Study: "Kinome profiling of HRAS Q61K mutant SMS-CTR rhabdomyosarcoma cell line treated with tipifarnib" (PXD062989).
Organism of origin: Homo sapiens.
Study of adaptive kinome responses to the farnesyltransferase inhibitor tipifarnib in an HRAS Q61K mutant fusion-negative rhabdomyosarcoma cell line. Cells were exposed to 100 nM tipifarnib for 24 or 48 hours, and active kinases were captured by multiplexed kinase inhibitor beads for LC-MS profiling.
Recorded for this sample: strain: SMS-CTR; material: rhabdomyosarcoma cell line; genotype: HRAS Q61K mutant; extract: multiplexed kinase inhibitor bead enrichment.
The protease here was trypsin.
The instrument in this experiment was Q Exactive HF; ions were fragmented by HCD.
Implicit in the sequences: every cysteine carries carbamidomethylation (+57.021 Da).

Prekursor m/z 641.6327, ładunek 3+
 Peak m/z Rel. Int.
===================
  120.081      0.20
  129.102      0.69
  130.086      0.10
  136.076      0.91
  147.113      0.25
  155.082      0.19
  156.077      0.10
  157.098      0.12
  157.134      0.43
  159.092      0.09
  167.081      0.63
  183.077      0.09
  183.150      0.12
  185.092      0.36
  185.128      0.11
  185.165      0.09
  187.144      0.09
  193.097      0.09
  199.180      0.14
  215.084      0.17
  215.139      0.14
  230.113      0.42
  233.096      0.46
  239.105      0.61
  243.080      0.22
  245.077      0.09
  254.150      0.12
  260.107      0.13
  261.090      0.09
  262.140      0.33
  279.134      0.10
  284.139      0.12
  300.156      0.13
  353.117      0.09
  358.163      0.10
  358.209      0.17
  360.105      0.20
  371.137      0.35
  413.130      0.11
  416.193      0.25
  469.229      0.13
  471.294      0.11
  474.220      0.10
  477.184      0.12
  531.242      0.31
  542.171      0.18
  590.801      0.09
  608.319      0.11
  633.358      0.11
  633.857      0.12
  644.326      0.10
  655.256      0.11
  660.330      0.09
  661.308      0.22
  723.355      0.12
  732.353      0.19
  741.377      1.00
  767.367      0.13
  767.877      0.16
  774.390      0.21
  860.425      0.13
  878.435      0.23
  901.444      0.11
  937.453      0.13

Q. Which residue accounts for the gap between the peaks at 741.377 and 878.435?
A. Observed difference: 137.058. Matching residue: histidine (H). Residue mass: 137.059.

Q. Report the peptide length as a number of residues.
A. Length: 17 residues.

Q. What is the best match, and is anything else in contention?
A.
- EMQADDELLHPLGPDDK (firm)

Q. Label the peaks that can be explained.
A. [(129.102, "y1-H2O"), (130.086, "y1-NH3"), (147.113, "y1"), (233.096, "a2"), (243.080, "b2-H2O"), (261.090, "b2"), (262.140, "y2"), (358.163, "internal-DEL"), (360.105, "internal-DDE"), (371.137, "b3-H2O"), (474.220, "y4"), (531.242, "y5"), (608.319, "y11-H2O 2+"), (644.326, "y6"), (732.353, "y13 2+"), (741.377, "y7"), (767.877, "y14 2+"), (860.425, "y8-H2O"), (878.435, "y8")]